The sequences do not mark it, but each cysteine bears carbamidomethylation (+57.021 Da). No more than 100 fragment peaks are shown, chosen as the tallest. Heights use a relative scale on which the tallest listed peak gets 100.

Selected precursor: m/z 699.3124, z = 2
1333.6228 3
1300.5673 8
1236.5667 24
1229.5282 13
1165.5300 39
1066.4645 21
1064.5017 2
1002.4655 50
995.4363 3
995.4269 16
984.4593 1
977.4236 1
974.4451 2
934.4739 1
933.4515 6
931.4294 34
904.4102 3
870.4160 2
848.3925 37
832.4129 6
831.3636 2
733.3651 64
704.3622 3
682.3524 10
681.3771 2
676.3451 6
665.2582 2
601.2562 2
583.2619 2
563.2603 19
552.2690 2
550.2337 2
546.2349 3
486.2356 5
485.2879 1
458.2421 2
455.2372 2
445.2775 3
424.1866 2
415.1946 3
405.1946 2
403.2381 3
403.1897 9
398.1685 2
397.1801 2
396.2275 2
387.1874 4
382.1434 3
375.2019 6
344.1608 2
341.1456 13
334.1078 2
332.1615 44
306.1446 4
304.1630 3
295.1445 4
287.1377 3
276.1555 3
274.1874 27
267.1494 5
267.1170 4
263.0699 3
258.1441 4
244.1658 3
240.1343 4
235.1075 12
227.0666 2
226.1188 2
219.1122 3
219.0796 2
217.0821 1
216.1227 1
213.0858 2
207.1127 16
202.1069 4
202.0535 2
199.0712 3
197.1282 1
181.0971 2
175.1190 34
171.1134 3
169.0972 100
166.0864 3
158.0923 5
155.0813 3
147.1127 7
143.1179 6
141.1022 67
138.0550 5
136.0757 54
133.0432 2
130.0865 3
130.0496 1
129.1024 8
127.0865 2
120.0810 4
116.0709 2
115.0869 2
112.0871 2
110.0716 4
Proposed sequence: PAYAM(ox)DGICEVR, 0.99
Precursor error: -0.9 ppm; Share of listed intensity explained: 78%; Bond coverage: 10 of 11
Fragment matches: [(175.1190, "y1"), (274.1874, "y2"), (563.2603, "y4"), (676.3451, "y5"), (733.3651, "y6"), (848.3925, "y7"), (995.4269, "y8"), (1066.4645, "y9"), (1229.5282, "y10"), (1300.5673, "y11"), (169.0972, "b2"), (332.1615, "b3"), (550.2337, "b5"), (665.2582, "b6"), (158.0923, "y1-NH3"), (546.2349, "y4-NH3"), (831.3636, "y7-NH3"), (931.4294, "y8-CH4SO"), (977.4236, "y8-H2O"), (1002.4655, "y9-CH4SO"), (1165.5300, "y10-CH4SO"), (1236.5667, "y11-CH4SO"), (486.2356, "b5-CH4SO"), (141.1022, "a2"), (304.1630, "a3"), (143.1179, "int. GI-CO"), (171.1134, "int. GI"), (207.1127, "int. AY-CO"), (219.0796, "int. AM(ox)"), (235.1075, "int. AY"), (263.0699, "int. M(ox)D"), (306.1446, "int. AYA"), (334.1078, "int. AM(ox)D"), (382.1434, "int. YAM(ox)"), (112.0871, "imm R-NH3"), (133.0432, "imm C(cam)"), (136.0757, "imm Y")]

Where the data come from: The study's record names Spodoptera frugiperda and Trichoplusia ni. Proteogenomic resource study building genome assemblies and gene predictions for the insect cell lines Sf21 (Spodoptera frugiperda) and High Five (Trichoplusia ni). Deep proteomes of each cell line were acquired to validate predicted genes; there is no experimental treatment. Conditions of this sample: strain: Sf21; material: cells; extract: tryptic peptides, high pH reversed-phase prefractionated; method: MaxQuant Andromeda peak list, HCD FTMS. The peptides come from proteins digested with trypsin. Where isotope peaks gave a fragment's charge, it was converted to its singly charged m/z.